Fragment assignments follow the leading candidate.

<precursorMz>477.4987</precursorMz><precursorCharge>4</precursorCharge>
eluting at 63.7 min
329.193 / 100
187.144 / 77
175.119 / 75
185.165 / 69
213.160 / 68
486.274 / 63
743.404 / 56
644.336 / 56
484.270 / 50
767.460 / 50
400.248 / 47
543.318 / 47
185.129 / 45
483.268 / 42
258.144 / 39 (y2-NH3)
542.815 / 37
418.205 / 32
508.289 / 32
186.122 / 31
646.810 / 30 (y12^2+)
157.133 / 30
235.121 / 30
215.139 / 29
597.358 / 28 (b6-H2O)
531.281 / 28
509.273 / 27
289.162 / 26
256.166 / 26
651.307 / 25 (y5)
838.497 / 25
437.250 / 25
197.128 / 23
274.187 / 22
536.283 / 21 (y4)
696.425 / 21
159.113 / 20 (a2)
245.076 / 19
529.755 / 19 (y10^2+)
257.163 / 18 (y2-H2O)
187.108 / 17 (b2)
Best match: VSTLTLPHHGAAADFNQK
Estimated confidence: very likely
PTMs: none
Error: -2.1 ppm
Intensity explained: 14%
Source protein: Metallo-beta-lactamase domain-containing protein (SPO1237, Q5LU21)
Protein positions: 361-378
Organism: Ruegeria pomeroyi
Order taken from the database: V1-S2, T3-L6, P7-H8, H9-A13, F15-K18

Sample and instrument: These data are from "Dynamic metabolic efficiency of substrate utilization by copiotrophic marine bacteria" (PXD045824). Species listed for the study: Alteromonas macleodii and Ruegeria pomeroyi DSS-3. Experimental condition: strain: DSS-3; material: cells; medium: acetate. The digest was prepared with trypsin. The instrument was Orbitrap Fusion.